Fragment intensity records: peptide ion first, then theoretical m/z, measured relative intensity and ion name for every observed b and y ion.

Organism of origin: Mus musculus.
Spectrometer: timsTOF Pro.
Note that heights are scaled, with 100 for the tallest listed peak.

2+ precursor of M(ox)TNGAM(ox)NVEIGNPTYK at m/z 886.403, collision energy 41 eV
310.176 Th / 100 = y2
363.133 Th / 69 = b3
411.224 Th / 81 = y3
420.155 Th / 59 = b4
491.192 Th / 75 = b5
508.277 Th / 93 = y4
622.320 Th / 44 = y5
638.227 Th / 71 = b6
679.341 Th / 82 = y6
752.270 Th / 66 = b7
792.425 Th / 56 = y7
851.339 Th / 66 = b8
921.468 Th / 100 = y8
980.381 Th / 29 = b9
1020.536 Th / 56 = y9
1093.465 Th / 26 = b10

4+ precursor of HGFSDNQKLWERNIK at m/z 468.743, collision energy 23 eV
329.633 Th / 62 = b6^2+
342.156 Th / 60 = b3
423.235 Th / 48 = y6^2+
479.777 Th / 91 = y7^2+
543.825 Th / 10 = y8^2+
544.215 Th / 48 = b5
607.854 Th / 51 = y9^2+
658.258 Th / 47 = b6
659.383 Th / 27 = y5
664.875 Th / 100 = y10^2+
722.389 Th / 49 = y11^2+
765.905 Th / 11 = y12^2+
786.317 Th / 33 = b7
845.463 Th / 47 = y6
958.547 Th / 10 = y7

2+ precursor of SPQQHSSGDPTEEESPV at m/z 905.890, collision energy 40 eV
302.171 Th / 92 = y3
313.151 Th / 38 = b3
431.214 Th / 46 = y4
441.209 Th / 35 = b4
560.256 Th / 64 = y5
578.268 Th / 32 = b5
665.300 Th / 14 = b6
689.299 Th / 24 = y6
752.332 Th / 51 = b7
790.346 Th / 38 = y7
809.354 Th / 73 = b8
887.399 Th / 72 = y8
924.381 Th / 100 = b9
1002.426 Th / 17 = y9
1059.448 Th / 26 = y10

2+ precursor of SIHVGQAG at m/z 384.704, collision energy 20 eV
338.182 Th / 52 = b3
437.251 Th / 43 = b4
494.272 Th / 100 = b5
568.284 Th / 38 = y6
622.331 Th / 88 = b6
693.368 Th / 30 = b7

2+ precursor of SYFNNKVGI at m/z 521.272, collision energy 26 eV
398.171 Th / 50 = b3
416.287 Th / 13 = y4
512.214 Th / 26 = b4
530.330 Th / 35 = y5
644.373 Th / 100 = y6
754.352 Th / 19 = b6
791.441 Th / 95 = y7
853.420 Th / 29 = b7
910.442 Th / 7 = b8
954.504 Th / 10 = y8

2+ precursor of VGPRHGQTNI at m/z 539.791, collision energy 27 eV
347.193 Th / 91 = y3
410.251 Th / 53 = b4
475.251 Th / 49 = y4
532.273 Th / 19 = y5
547.310 Th / 63 = b5
604.331 Th / 54 = b6
669.331 Th / 34 = y6
732.390 Th / 100 = b7
825.433 Th / 16 = y7
833.438 Th / 73 = b8
922.485 Th / 21 = y8
947.481 Th / 38 = b9
979.507 Th / 27 = y9

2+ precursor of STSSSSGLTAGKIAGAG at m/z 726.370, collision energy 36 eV
363.151 Th / 49 = b4
388.219 Th / 61 = y5
516.314 Th / 11 = y6
537.215 Th / 22 = b6
573.336 Th / 29 = y7
594.237 Th / 32 = b7
644.373 Th / 100 = y8
707.321 Th / 37 = b8
745.420 Th / 45 = y9
808.368 Th / 23 = b9
858.504 Th / 41 = y10
879.405 Th / 13 = b10
915.526 Th / 93 = y11
936.427 Th / 22 = b11
1002.558 Th / 25 = y12
1089.590 Th / 46 = y13